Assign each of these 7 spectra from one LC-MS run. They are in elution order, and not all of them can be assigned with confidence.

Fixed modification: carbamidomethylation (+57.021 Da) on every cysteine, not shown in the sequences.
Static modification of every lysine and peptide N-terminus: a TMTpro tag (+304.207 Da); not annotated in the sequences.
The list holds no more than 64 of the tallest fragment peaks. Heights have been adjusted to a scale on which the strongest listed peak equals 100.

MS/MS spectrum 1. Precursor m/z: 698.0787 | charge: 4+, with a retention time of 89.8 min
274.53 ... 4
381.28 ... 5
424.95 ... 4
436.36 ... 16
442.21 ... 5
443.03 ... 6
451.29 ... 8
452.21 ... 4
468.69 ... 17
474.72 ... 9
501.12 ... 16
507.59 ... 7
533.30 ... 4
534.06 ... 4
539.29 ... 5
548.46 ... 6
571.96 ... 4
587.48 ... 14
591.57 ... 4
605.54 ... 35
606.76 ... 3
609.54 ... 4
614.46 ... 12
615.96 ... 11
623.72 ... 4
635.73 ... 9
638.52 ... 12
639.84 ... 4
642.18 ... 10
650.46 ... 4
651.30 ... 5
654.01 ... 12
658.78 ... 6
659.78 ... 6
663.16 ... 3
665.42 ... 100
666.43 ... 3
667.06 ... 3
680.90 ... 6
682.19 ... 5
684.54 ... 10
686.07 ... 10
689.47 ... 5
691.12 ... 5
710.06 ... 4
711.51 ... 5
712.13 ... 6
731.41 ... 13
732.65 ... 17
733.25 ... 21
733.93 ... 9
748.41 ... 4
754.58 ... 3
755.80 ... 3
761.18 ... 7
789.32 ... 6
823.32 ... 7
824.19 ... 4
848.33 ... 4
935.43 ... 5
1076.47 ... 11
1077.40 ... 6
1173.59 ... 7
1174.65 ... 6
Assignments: 848.33 (y7) | 1076.47 (y9 +PM) | 1173.59 (y10 +P) | 587.48 (y10 2+) | 635.73 (y11 2+ +P) | 684.54 (y12 2+ +P) | 733.25 (y13 2+ +P) | 823.32 (b6-H3PO4) | 614.46 (b10-H3PO4 2+) | 711.51 (b12-H3PO4 2+) | 824.19 (b6-H3PO4 isotope) | 1077.40 (y9 isotope) | 1174.65 (y10 isotope)
Likeliest peptide: GSSMSS[Phospho]PPPLPPPPPMSPSWSER
Posterior probability: 80%
Alternatives: GSSMS[Phospho]SPPPLPPPPPMSPSWSER - 5%; something else - 15%
These differ only in where the modification sits.
Measured neutral mass: 2788.286 Da

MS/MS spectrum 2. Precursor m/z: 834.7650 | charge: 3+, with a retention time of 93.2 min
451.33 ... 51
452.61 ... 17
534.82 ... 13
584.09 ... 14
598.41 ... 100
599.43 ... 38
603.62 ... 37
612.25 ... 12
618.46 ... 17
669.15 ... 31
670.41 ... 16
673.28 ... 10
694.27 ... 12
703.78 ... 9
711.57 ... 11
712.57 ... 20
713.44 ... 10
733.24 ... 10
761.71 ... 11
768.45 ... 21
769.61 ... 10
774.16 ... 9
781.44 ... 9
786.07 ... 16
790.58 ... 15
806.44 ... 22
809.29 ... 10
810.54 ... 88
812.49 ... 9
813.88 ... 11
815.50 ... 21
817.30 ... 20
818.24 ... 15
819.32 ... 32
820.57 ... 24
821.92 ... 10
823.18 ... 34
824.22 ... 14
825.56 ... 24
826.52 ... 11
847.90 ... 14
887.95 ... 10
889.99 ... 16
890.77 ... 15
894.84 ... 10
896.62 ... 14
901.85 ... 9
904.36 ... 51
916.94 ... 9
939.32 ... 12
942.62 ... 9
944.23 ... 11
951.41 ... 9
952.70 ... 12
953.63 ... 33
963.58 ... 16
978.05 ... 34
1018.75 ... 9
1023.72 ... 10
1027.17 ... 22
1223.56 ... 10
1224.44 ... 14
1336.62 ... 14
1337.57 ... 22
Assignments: 451.33 (y1 +K) | 598.41 (y2 +F) | 711.57 (y3 +I) | 768.45 (y4 +G) | 942.62 (y6 +SS) | 584.09 (y8 2+ +S[Phospho]G) | 694.27 (b3 +M[Oxidation]LE) | 1223.56 (b8) | 612.25 (b8 2+) | 1336.62 (b9 +L) | 669.15 (b9 2+) | 534.82 (y8-H3PO4 2+) | 603.62 (b8-H2O 2+) | 815.50 (b12-H2O 2+) | 819.32 (b13-H3PO4 2+) | 847.90 (y13 2+ or b14-H3PO4 2+) | 599.43 (y2 isotope) | 769.61 (y4 isotope)
Likeliest peptide: M[Oxidation]LENQSSLLS[Phospho]GSSGIFK
Posterior probability: 45%
Alternatives: M[Oxidation]LENQSSLLSGS[Phospho]SGIFK - 30%; M[Oxidation]LENQSSLLSGSS[Phospho]GIFK - 20%
These differ only in where the modification sits.
Source protein: Monocarboxylate transporter 10 (Slc16a10, Q3U9N9)
Protein positions: 489-505
Measured neutral mass: 2501.273 Da

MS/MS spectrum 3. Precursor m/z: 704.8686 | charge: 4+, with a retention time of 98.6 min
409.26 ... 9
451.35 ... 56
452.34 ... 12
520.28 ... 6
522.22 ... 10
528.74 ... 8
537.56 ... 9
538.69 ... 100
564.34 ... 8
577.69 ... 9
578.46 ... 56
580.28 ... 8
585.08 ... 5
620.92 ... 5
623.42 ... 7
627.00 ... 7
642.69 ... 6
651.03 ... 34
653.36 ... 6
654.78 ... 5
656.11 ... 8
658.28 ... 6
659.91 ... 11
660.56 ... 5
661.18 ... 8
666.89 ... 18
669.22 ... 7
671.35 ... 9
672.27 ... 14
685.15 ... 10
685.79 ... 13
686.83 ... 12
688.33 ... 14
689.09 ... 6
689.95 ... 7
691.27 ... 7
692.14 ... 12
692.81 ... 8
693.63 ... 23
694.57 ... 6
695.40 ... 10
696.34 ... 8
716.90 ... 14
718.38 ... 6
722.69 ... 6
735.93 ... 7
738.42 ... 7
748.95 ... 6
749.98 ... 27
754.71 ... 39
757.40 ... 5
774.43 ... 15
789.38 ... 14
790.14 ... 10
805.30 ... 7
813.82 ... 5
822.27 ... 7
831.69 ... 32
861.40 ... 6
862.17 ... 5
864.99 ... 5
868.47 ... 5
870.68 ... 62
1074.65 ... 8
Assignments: 451.35 (y1 +K) | 738.42 (y4 +SLS) | 659.91 (y9 2+) | 774.43 (y11 2+ +EV) | 831.69 (y12 2+ +D) | 564.34 (b3 +ATS) | 578.46 (b8 2+) | 749.98 (b11 2+ +DEV) | 870.68 (b13 2+ +QI) | 1074.65 (b17-H2O 2+) | 452.34 (y1 isotope)
Likeliest peptide: ATSPS[Phospho]NNVDEVQIPEISLSK
Posterior probability: 50%
Alternatives: ATS[Phospho]PSNNVDEVQIPEISLSK - 35%; something else - 15%
These differ only in where the modification sits.
Source protein: Lysine-rich nucleolar protein 1 (Knop1, Q9Z2Q2)
Protein positions: 55-74
Measured neutral mass: 2815.445 Da

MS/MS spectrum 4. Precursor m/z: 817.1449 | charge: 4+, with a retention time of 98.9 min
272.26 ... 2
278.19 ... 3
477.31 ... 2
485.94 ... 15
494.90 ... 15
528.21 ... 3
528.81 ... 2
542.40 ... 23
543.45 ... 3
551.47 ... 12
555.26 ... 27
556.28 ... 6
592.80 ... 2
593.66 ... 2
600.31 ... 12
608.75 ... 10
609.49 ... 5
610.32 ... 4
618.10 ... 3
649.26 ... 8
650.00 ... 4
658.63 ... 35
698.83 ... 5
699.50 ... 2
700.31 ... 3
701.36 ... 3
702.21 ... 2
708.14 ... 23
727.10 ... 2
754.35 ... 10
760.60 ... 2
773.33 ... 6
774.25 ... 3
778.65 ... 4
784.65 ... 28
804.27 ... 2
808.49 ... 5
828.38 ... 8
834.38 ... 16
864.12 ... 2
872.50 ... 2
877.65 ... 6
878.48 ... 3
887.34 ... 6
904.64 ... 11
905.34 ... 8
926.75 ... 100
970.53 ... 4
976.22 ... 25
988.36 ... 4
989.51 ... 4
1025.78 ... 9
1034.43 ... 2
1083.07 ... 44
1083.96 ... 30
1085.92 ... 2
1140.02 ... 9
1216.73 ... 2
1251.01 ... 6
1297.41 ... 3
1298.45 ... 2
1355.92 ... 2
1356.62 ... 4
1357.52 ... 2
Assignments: 555.26 (y5) | 278.19 (y5 2+) | 926.75 (y16 2+) | 618.10 (y16 3+) | 976.22 (y17 2+ +V) | 1025.78 (y18 2+ +V) | 1083.07 (y19 2+ +D) | 1140.02 (y20 2+ +I) | 905.34 (y24 3+) | 773.33 (b4) | 887.34 (b5 +N) | 988.36 (b6 +T) | 494.90 (b6 2+) | 551.47 (b7 2+ +I) | 1216.73 (b8 +D) | 608.75 (b8 2+) | 658.63 (b9 2+ +V) | 708.14 (b10 2+ +V) | 808.49 (y8-H2O) | 970.53 (b6-H2O) | 754.35 (y20-H2O 3+ or y20-NH3 3+) | 556.28 (y5 isotope) | 774.25 (b4 isotope)
Likeliest peptide: TFGYNTIDVVPAYEHY[Phospho]ANSALPGEPR
Posterior probability: 50%
Alternatives: TFGYNTIDVVPAYEHYANS[Phospho]ALPGEPR - 25%; TFGYNTIDVVPAY[Phospho]EHYANSALPGEPR - 25%
These differ only in where the modification sits.
Source protein: Solute carrier family 12 member 3 (Slc12a3, P59158)
Protein positions: 53-78
Measured neutral mass: 3264.550 Da

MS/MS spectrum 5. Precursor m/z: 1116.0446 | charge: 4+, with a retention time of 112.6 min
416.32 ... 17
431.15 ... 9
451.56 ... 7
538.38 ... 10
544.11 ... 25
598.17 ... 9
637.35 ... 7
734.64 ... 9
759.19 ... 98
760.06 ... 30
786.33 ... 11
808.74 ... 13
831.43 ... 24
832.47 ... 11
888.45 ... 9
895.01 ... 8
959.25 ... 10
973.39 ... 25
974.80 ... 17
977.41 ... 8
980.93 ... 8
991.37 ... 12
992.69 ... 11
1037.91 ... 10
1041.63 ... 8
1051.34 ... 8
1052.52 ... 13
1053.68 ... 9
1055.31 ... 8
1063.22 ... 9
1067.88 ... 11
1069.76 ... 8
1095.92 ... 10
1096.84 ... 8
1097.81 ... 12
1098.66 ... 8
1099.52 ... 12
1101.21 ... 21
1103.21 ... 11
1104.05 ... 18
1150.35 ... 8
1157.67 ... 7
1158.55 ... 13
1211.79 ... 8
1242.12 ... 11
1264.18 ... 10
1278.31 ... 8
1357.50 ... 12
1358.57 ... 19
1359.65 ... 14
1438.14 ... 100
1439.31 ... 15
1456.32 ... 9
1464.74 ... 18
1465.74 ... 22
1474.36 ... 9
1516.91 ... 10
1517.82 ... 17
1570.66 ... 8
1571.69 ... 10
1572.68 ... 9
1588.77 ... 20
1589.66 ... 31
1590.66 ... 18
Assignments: 451.56 (y1 +K) | 538.38 (y2 +S) | 637.35 (y3 +V) | 734.64 (y4 +P) | 831.43 (y5 +P) | 416.32 (y5 2+) | 888.45 (y6 +G) | 544.11 (y8 2+ +PT) | 1157.67 (y9 +A) | 1516.91 (y12 +PM[Oxidation]D) | 759.19 (y12 2+) | 808.74 (y13 2+ +V) | 991.37 (b6) | 1588.77 (b12) | 1242.12 (b21 2+) | 1069.76 (y8-NH3) | 973.39 (b6-H2O) | 1570.66 (b12-H2O) | 1571.69 (b12-NH3) | 832.47 (y5 isotope) | 1572.68 (b12-NH3 isotope)
Likeliest peptide: TS[Phospho]PSSFPSPSTQPPGPSWTATFDTVPM[Oxidation]DAPTGPPVSK
Posterior probability: 55%
Alternatives: TSPS[Phospho]SFPSPSTQPPGPSWTATFDTVPM[Oxidation]DAPTGPPVSK - 15%; TSPSS[Phospho]FPSPSTQPPGPSWTATFDTVPM[Oxidation]DAPTGPPVSK - 5%; TSPSSFPS[Phospho]PSTQPPGPSWTATFDTVPM[Oxidation]DAPTGPPVSK - 5%; something else - 20%
These differ only in where the modification sits.
Measured neutral mass: 4460.149 Da

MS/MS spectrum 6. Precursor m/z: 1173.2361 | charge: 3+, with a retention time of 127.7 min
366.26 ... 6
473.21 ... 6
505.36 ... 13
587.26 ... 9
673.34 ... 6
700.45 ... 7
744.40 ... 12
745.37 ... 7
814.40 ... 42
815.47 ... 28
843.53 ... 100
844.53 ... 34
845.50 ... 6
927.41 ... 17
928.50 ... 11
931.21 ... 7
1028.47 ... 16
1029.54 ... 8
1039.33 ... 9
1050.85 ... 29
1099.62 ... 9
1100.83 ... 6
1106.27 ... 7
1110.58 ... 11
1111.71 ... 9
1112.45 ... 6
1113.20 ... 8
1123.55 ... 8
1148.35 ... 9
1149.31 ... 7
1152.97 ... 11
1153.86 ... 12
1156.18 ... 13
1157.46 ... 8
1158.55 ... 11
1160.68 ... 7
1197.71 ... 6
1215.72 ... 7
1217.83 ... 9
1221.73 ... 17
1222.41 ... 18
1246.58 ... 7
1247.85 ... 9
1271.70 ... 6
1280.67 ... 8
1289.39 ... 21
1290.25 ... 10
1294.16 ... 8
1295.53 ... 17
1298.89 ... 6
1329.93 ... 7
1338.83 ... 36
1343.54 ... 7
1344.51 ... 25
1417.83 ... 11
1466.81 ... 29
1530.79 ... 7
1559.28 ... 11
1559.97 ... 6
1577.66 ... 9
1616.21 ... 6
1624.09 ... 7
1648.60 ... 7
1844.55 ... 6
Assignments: 473.21 (y4) | 587.26 (y5 +N) | 700.45 (y6 +L) | 814.40 (y7 +N) | 927.41 (y8 +L) | 1028.47 (y9 +T) | 1099.62 (y10 +A) | 1050.85 (y19 2+) | 505.36 (b2 +TV) | 673.34 (b4 +PA) | 744.40 (b5 +A) | 843.53 (b6 +V) | 1110.58 (b9 +PGI) | 1417.83 (b11 +CF) | 1530.79 (b12 +L) | 1152.97 (b19 2+) | 1197.71 (y11-NH3) | 1280.67 (y23-H2O 2+) | 931.21 (b16-H3PO4 2+) | 1039.33 (b18-H3PO4 2+) | 1289.39 (y23 2+ or y24-H3PO4 2+) | 745.37 (b5 isotope) | 815.47 (y7 isotope) | 844.53 (b6 isotope) | 928.50 (y8 isotope) | 1029.54 (y9 isotope) | 1111.71 (b9 isotope)
Likeliest peptide: TVPAAVPGICFLS[Phospho]GGM[Oxidation]SEEDATLNLNAINR
Posterior probability: 75%
Alternatives: TVPAAVPGICFLSGGM[Oxidation]S[Phospho]EEDATLNLNAINR - 20%
These differ only in where the modification sits.
Source protein: Fructose-bisphosphate aldolase B (Aldob, Q91Y97)
Protein positions: 260-289
Measured neutral mass: 3516.686 Da

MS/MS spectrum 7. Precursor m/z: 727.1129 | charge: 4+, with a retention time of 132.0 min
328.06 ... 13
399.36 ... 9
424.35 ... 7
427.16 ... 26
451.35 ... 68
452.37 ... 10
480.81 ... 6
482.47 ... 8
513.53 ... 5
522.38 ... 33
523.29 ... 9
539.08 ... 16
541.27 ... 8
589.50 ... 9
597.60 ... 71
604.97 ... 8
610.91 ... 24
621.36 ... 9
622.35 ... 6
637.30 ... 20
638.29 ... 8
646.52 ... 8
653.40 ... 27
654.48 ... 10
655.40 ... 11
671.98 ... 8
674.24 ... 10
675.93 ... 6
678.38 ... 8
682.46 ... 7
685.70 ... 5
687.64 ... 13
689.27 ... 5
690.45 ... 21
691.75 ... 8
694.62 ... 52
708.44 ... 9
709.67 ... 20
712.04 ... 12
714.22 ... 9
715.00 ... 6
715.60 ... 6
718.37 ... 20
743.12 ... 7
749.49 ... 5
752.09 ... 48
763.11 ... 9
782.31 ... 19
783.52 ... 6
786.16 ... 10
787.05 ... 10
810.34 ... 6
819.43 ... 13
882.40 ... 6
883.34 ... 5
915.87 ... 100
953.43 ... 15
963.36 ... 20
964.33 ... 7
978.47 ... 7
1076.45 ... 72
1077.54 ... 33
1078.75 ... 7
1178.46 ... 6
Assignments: 451.35 (y1 +K) | 522.38 (y2 +A) | 653.40 (y3 +M) | 782.31 (y4 +E) | 513.53 (y6 2+ +GW) | 597.60 (y8 2+ +PA) | 915.87 (y14 2+) | 963.36 (b5) | 1076.45 (b6 +I) | 978.47 (b6-H3PO4) | 752.09 (y11 2+ or b10 2+) | 452.37 (y1 isotope) | 523.29 (y2 isotope) | 654.48 (y3 isotope) | 964.33 (b5 isotope) | 1077.54 (b6 isotope)
Likeliest peptide: QS[Phospho]SFEIPDDVPLPAGWEMAK
Posterior probability: 50%
Alternatives: QSS[Phospho]FEIPDDVPLPAGWEMAK - 45%
These differ only in where the modification sits.
Source protein: Transcriptional coactivator YAP1 (Yap1, P46938)
Protein positions: 147-166
Measured neutral mass: 2904.422 Da

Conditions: Material from Mus musculus was analysed. The study asks which genetic factors drive protein phosphorylation across genetically diverse mice. Heart, kidney and liver from one male and one female mouse of each of 58 Collaborative Cross strains were profiled for proteins, phosphopeptides and transcripts. Phosphorylation QTL were mapped and mediation analysis identified kinases and other regulators. Each run is a TMT multiplex of many mice. Urea lysis, reduction/alkylation, Lys-C/trypsin digestion, TMT16plex (heart, kidney) or TMT11plex (liver) labelling with pooled reference channel, Fe-NTA phosphopeptide enrichment; nanoLC on Orbitrap Eclipse/Lumos, SPS-MS3, FAIMS. Conditions of this sample: strain: Collaborative Cross strains (mixed in multiplex); material: kidney; treatment: fasted 6 hours; extract: Fe-NTA phosphopeptide enrichment; multiplexed samples: male and female mice of 58 Collaborative Cross strains plus pooled reference. Proteins were proteolysed with trypsin. Fragmentation mode: CID. Fragment tolerance: 0.5 m/z.